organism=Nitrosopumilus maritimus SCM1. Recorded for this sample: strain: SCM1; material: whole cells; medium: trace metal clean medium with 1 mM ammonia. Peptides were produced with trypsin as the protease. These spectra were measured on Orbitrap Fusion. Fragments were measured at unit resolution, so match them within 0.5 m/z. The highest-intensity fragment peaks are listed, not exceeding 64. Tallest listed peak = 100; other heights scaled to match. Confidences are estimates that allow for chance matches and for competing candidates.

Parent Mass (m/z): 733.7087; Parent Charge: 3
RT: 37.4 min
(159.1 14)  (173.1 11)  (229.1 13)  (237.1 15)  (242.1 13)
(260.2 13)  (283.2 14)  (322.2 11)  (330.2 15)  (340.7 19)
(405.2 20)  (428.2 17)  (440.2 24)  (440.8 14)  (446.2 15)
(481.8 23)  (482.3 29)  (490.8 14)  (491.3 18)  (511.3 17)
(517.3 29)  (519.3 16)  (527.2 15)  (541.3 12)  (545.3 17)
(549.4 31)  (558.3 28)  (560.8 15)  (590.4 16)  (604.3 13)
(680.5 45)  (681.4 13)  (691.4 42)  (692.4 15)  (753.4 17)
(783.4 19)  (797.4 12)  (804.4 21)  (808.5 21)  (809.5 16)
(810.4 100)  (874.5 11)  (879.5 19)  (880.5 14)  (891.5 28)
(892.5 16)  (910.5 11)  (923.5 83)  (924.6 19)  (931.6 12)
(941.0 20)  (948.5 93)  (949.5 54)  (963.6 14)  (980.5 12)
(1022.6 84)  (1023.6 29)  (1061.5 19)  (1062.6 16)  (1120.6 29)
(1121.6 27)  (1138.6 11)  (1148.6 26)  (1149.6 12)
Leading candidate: HAINLMQATASLGSISEDNVK
Confidence in the match: 99%
Alternatives: none found
Modifications: none
Calculated monoisotopic mass: 2198.1001 Da
Error: +1.9 ppm
Backbone bonds with an ion: 13 of 20
Protein: Replication factor C small subunit (Nmar_0240, A9A308)
Fragment ions: [(604.3, "y5"), (691.4, "y6"), (804.4, "y7"), (891.5, "y8"), (446.2, "y8^2"), (948.5, "y9"), (1061.5, "y10"), (1148.6, "y11"), (322.2, "b3"), (549.4, "b5"), (680.5, "b6"), (340.7, "b6^2"), (808.5, "b7"), (879.5, "b8"), (980.5, "b9"), (490.8, "b9^2"), (1138.6, "b11"), (874.5, "y8-17"), (1022.6, "y20-18^2"), (963.6, "b9-17"), (517.3, "b10-18^2"), (1120.6, "b11-18"), (560.8, "b11-18^2"), (681.4, "b6+i"), (692.4, "y6+i"), (880.5, "b8+i"), (892.5, "y8+i"), (949.5, "y9+i"), (1062.6, "y10+i"), (1149.6, "y11+i")]